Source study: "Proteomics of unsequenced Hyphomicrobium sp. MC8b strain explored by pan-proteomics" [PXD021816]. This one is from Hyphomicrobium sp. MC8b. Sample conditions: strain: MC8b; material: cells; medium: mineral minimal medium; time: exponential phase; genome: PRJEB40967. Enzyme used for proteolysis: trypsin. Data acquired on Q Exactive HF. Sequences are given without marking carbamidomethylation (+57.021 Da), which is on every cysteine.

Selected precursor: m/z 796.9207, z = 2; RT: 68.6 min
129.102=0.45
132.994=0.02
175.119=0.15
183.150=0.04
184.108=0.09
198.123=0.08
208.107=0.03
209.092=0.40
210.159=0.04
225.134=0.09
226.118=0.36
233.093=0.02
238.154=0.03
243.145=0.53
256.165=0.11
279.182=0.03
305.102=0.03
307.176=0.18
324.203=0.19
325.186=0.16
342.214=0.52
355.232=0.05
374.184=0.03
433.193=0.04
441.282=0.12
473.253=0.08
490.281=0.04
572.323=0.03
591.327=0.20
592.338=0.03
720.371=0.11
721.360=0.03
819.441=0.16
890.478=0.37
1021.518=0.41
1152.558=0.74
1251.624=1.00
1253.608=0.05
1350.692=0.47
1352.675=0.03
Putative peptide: NKVVMMAVETMIAR
Confidence: 99%
Runners-up: -
Mods: none | Formula: C67H121N19O19S3 | Precursor mass error: +1.3 ppm | Matched intensity: 77% | Order taken from the database: N1-K2, M11-A13
Peak assignments:
y1 175.119
b2-H2O 225.134
b2-NH3 226.118
internal-TM 233.093
b2 243.145
b3-H2O 324.203
b3-NH3 325.186
b3 342.214
internal-VMMA 433.193
b4 441.282
y4-NH3 473.253
y4 490.281
b5 572.323
y5 591.327
y6 720.371
y7 819.441
y8 890.478
y9 1021.518
y10 1152.558
y11 1251.624
y12 1350.692